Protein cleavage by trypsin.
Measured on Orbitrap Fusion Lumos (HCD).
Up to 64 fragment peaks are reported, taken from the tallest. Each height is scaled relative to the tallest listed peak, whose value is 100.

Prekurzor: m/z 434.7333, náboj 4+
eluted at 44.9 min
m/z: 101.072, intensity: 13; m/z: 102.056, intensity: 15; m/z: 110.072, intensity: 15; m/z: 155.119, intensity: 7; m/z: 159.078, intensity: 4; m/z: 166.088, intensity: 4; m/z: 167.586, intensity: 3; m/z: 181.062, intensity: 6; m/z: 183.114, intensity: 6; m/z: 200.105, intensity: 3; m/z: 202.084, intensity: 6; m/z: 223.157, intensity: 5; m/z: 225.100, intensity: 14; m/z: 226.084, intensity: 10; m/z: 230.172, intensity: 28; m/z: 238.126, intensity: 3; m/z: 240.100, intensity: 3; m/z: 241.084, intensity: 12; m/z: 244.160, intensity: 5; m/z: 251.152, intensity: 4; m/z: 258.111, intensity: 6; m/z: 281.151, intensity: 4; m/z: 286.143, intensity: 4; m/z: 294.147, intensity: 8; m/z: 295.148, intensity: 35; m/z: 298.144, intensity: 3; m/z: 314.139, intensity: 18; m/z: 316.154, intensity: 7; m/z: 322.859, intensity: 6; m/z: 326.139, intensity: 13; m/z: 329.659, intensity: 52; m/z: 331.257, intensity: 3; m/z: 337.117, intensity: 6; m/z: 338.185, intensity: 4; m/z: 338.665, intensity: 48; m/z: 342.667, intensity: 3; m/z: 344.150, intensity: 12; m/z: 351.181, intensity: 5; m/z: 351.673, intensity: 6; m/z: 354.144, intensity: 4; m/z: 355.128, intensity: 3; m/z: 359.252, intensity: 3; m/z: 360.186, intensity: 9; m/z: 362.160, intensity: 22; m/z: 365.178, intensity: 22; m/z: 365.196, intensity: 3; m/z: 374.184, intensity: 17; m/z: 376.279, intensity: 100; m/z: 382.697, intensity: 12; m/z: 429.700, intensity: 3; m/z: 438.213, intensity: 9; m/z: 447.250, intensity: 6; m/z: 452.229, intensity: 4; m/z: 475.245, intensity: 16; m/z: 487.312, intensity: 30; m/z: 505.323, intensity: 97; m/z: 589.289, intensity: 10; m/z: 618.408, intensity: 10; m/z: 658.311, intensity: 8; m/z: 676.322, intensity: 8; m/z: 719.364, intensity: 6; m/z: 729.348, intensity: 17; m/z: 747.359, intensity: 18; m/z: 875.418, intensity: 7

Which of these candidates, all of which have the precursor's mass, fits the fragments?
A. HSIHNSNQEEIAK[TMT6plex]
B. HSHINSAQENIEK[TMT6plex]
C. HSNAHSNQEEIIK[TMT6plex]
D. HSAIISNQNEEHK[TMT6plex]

Candidate B, HSHINSAQENIEK[TMT6plex].

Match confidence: almost certain, 99%
Annotated peaks: y(1) = 376.279 | y(2) = 505.323 | b(6)-H2O²⁺ = 329.659 | b(6)²⁺ = 338.665 | b(5)²⁺ = 295.148 | y(2)-H2O = 487.312 | whole tag = 230.172 | b(7)-H2O²⁺ = 365.178 | b(3) = 362.160 | b(7) = 747.359 | b(7)-H2O = 729.348 | b(7)²⁺ = 374.184 | b(4) = 475.245 | immonium H = 110.072 | immonium E = 102.056 | b(2) = 225.100 | immonium Q = 101.072 | b(3)-H2O = 344.150 | y(3) = 618.408 | b(5) = 589.289 | b(8)²⁺ = 438.213 | b(6)-H2O = 658.311 | b(6) = 676.322 | b(8) = 875.418 | a(4) = 447.250 | internal QE = 258.111 | a(7) = 719.364 | internal NS = 202.084 | y(2)-H2O²⁺ = 244.160 | internal HI-CO = 223.157 | internal HI = 251.152 | internal SA = 159.078 | b(5)-H2O²⁺ = 286.143 | internal SHIN = 452.229 | internal SHI = 338.185 | b(8)-NH3²⁺ = 429.700 | y(1)-NH3 = 359.252 | internal QE-H2O = 240.100 | internal AQ = 200.105 | b(4)²⁺ = 238.126 | internal HIN = 365.196